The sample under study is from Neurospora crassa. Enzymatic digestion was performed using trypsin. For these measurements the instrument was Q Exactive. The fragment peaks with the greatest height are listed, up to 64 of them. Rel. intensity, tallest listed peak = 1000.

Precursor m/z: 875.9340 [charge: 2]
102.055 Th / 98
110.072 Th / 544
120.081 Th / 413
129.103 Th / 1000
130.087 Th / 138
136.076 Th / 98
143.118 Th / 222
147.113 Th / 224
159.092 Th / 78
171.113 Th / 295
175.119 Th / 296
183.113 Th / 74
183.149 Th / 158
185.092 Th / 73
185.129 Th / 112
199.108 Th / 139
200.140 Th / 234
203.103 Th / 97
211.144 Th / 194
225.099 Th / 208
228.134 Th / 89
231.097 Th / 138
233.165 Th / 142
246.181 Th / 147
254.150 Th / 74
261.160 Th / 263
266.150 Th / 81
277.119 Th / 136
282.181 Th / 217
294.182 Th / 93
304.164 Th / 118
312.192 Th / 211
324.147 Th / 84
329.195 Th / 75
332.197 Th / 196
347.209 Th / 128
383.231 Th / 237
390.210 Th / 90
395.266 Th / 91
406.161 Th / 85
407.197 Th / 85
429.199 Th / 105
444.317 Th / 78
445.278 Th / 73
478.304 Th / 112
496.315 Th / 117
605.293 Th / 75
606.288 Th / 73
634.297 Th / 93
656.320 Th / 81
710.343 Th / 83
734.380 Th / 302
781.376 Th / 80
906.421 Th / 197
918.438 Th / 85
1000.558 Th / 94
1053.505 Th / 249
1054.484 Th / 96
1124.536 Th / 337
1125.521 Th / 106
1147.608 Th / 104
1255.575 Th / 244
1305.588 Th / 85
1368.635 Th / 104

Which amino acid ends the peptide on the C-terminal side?
Arginine, i.e. R.

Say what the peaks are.
y1+ = 175.12, y3+ = 390.21, y5+ = 606.29, y6+ = 734.38, y8+ = 906.42, y9+ = 1053.51, y10+ = 1124.54, y11+ = 1255.58, b2+ = 199.11, b3+ = 312.19, b4+ = 383.23, b5+ = 496.32, b3-H2O+ = 294.18, b5-H2O+ = 478.30, a2+ = 171.11, internal-PLA = 282.18, internal-PLAL = 395.27, Imm-E = 102.06, Imm-F = 120.08

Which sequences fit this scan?
1. TPLALMAFGDKSETNR [0.90]

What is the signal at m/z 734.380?
m/z 734.380: y6+, the last 6 residues (KSETNR), charge 1+.

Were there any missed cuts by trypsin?
1, located after K11.